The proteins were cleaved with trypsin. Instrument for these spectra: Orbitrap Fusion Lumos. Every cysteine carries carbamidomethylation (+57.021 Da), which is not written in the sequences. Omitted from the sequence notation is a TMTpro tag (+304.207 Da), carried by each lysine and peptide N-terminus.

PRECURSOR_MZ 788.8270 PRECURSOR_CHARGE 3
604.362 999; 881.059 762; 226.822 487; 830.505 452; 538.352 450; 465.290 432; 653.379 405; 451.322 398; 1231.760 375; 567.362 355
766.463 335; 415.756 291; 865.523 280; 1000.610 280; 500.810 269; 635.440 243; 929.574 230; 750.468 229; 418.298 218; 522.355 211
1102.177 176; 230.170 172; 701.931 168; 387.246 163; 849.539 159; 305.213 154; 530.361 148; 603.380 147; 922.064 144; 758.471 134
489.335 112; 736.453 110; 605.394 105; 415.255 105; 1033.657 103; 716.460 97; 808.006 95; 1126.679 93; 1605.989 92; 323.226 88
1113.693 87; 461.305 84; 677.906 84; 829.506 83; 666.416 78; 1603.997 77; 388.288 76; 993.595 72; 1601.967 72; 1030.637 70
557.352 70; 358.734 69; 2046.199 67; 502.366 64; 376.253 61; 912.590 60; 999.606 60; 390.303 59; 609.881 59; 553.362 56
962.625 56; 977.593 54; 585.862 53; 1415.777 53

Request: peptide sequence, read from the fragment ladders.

The precursor's neutral mass is 2363.459 Da, given m/z 788.8270 and charge 3+.

Reading from the C-terminal end, the y series starts at water plus a proton (19.018):
y1 451.322: +432.304 = K(+304.21)
y2 522.355: +71.033 = A
y3 635.440: +113.085 = L/I
y4 750.468: +115.028 = D
y5 849.539: +99.071 = V
y6 962.625: +113.086 = L/I
y7 1033.657: +71.032 = A
y9 1231.760: +198.103 = possibly P + T (order not shown)
From: last y ion; to: whole peptide (MH+); difference: 1132.71 = unidentified residues

From a start of one proton (1.007), the b ions read from the N-terminal end:
b1 418.298: +417.291 = L/I with the terminal +304.21
b2 489.335: +71.037 = A
b3 604.362: +115.027 = D

Given the precursor mass, the b ion at 604.362 and the y ion at 1231.760 break bonds that are 529.35 apart: possibly K(+304.21) + P (order not shown)

What the steps support is LAD<529.35><198.103>ALVDLAK; they leave the rest open. Read L as L or I.

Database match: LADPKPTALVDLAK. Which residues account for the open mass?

529.35 Da is PK(tmtpro), whose residues add up to 529.355.
198.103 Da is PT, whose residues add up to 198.100.
Calculated mass 2363.461 Da; observed 2363.459 Da.

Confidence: almost certain, 99%
Assignments: 451.322 [y1+], 522.355 [y2+], 635.440 [y3+], 750.468 [y4+], 849.539 [y5+], 962.625 [y6+], 1033.657 [y7+], 1231.760 [y9+], 881.059 [y11++], 418.298 [b1+], 489.335 [b2+], 604.362 [b3+], 567.362 [b5++], 666.416 [b7++], 701.931 [b8++], 758.471 [b9++], 808.006 [b10++], 865.523 [b11++], 922.064 [b12++], 929.574 [y12-H2O++], 390.303 [a1+], 502.366 [int. PK-CO], 530.361 [int. PK], 305.213 [tag ion]